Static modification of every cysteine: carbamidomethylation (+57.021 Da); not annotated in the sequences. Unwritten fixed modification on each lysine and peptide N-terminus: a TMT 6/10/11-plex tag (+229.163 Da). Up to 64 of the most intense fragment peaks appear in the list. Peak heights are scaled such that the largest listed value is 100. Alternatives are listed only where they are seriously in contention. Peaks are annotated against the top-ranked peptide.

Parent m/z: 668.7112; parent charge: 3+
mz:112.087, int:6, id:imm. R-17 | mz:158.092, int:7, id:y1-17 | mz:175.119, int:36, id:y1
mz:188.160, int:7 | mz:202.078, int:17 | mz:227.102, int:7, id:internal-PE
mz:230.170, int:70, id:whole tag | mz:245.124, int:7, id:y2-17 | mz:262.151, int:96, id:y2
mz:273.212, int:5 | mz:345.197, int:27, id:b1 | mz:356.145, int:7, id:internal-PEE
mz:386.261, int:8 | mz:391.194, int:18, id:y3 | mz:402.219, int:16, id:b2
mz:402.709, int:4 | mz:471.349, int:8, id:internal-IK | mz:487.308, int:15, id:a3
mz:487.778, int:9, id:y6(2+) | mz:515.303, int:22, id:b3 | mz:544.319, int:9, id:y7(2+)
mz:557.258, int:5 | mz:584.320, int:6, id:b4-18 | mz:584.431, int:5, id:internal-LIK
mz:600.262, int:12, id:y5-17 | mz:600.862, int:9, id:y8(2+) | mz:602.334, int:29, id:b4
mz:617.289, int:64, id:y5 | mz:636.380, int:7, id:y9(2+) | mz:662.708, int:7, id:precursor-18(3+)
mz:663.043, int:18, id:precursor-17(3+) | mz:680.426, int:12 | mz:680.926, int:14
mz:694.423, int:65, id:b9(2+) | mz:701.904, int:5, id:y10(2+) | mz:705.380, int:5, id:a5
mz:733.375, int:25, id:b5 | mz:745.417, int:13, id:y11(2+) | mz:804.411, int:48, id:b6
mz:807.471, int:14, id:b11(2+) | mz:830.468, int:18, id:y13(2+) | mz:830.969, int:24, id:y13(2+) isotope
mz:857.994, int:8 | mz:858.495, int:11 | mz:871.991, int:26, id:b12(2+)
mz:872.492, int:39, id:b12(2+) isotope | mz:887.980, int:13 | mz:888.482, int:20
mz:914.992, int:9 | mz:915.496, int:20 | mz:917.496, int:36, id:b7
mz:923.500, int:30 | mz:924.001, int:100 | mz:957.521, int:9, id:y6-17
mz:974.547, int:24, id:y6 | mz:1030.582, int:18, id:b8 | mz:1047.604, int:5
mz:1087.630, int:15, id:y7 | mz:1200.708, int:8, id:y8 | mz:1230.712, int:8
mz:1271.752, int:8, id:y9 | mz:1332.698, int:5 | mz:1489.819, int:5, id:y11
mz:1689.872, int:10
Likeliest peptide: DGISMALIKPEESR [near certain, 99%]
Modified residues: only the fixed ones; Calculated monoisotopic mass: 2003.1127 Da; Mass error: -0.5 ppm; Matched intensity: 75%; Cleavages seen: 12 of 13; Observed mass: 2003.112 Da

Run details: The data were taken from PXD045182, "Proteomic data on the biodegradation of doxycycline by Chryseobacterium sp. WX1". Species of origin: Chryseobacterium sp. P567. Sample details: strain: WX1; material: cells; time: 24 h; medium: doxycycline degradation medium. The enzyme used for digestion was trypsin. Peptides were fragmented with HCD and the spectra were recorded on Orbitrap Exploris 480.